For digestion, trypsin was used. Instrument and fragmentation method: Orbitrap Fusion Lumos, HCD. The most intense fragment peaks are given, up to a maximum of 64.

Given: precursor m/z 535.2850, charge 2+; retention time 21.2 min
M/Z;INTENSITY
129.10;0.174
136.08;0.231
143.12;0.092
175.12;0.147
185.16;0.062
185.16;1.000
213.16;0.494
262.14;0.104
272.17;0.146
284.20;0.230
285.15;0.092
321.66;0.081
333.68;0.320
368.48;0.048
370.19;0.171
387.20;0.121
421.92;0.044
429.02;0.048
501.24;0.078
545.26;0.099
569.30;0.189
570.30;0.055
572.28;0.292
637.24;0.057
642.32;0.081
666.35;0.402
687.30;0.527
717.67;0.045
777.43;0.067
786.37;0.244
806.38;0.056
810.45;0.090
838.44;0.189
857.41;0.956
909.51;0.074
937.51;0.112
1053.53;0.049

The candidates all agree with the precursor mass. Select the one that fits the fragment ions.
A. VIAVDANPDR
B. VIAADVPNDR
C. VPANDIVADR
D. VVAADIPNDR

It's A: VIAVDANPDR.

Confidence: 99%
Fragment assignments:
- 175.12: y1
- 185.16: a2
- 213.16: b2
- 284.20: b3
- 387.20: y3
- 501.24: y4
- 572.28: y5
- 687.30: y6
- 786.37: y7
- 857.41: y8
Further peaks fit a co-eluting peptide: SARTEPPVVPPAEPR [z=3] - y2 272.17, b5 545.26, y5 569.30, b6 642.32, y6 666.35, b8 838.44, b9 937.51